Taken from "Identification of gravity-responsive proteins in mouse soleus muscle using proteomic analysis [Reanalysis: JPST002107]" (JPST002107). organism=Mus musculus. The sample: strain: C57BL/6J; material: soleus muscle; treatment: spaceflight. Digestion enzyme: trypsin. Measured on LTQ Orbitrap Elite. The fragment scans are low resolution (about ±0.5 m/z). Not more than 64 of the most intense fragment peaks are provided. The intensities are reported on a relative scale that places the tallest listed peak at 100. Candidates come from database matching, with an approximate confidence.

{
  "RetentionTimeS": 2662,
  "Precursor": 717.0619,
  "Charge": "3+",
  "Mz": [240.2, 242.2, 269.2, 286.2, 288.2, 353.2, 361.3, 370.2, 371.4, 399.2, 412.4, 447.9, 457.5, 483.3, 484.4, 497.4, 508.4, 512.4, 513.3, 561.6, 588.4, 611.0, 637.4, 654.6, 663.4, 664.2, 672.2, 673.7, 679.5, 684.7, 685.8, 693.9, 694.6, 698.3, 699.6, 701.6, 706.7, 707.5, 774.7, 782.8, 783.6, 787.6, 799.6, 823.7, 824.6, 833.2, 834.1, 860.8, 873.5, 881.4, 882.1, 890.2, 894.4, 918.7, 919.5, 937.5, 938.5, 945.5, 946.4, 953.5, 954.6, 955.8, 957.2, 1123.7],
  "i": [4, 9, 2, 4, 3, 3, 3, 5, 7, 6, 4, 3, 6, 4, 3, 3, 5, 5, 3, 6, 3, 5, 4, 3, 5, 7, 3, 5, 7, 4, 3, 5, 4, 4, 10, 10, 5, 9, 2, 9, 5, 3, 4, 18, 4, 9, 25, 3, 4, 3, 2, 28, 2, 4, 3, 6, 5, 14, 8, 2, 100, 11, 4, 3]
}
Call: AWNIWAD(cam)IPAPKRGEIVR (0.20); or (cam)-AWNIWADIPAPKRGEIVR (0.15); or something else (0.65)
Explained peaks under the best match:
954.6,y_8
833.2,y_14 2+
882.1,b_15 2+
240.2,b_2-H2O
955.8,y_8 13C